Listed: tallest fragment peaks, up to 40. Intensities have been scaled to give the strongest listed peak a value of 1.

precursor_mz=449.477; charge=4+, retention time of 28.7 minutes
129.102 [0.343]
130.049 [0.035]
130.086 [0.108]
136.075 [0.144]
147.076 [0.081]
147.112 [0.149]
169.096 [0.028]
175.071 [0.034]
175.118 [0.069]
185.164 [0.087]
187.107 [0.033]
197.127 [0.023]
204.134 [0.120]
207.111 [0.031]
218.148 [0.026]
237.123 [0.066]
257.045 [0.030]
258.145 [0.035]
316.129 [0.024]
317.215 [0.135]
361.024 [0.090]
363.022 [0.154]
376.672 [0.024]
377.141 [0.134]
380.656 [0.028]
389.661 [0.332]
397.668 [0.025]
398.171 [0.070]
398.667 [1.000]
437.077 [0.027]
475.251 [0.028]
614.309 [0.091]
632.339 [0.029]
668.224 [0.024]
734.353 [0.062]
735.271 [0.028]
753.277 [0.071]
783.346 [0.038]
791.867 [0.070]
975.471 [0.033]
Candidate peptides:
1) IVDSNYKEENKEQAK, probable
Share of listed intensity explained: 27%; Backbone bonds with an ion: 6 of 14; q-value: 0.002; From protein: Protein SSO1 (SSO1, P32867); Organism: Saccharomyces cerevisiae; Stretches of unproven order: I1-V2, S4-K7, E8-K11, E12-Q13
Assigned peaks:
129.102 [0.343] y1-H2O
130.049 [0.035] ?
130.086 [0.108] y1-NH3
136.075 [0.144] imm Y
147.076 [0.081] ?
147.112 [0.149] y1
169.096 [0.028] ?
175.071 [0.034] ?
175.118 [0.069] ?
185.164 [0.087] a2
187.107 [0.033] ?
197.127 [0.023] ?
204.134 [0.120] ?
207.111 [0.031] ?
218.148 [0.026] y2
237.123 [0.066] ?
257.045 [0.030] ?
258.145 [0.035] ?
316.129 [0.024] ?
317.215 [0.135] ?
361.024 [0.090] ?
363.022 [0.154] ?
376.672 [0.024] ?
377.141 [0.134] ?
380.656 [0.028] ?
389.661 [0.332] ?
397.668 [0.025] ?
398.171 [0.070] ?
398.667 [1.000] ?
437.077 [0.027] ?
475.251 [0.028] y4
614.309 [0.091] ?
632.339 [0.029] ?
668.224 [0.024] ?
734.353 [0.062] y12 2+
735.271 [0.028] ?
753.277 [0.071] ?
783.346 [0.038] y13-NH3 2+
791.867 [0.070] y13 2+
975.471 [0.033] y8

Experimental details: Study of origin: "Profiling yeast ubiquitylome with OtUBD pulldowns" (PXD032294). This sample is of Saccharomyces cerevisiae origin. The digest was prepared with trypsin. The experiment used Q Exactive as its mass spectrometer.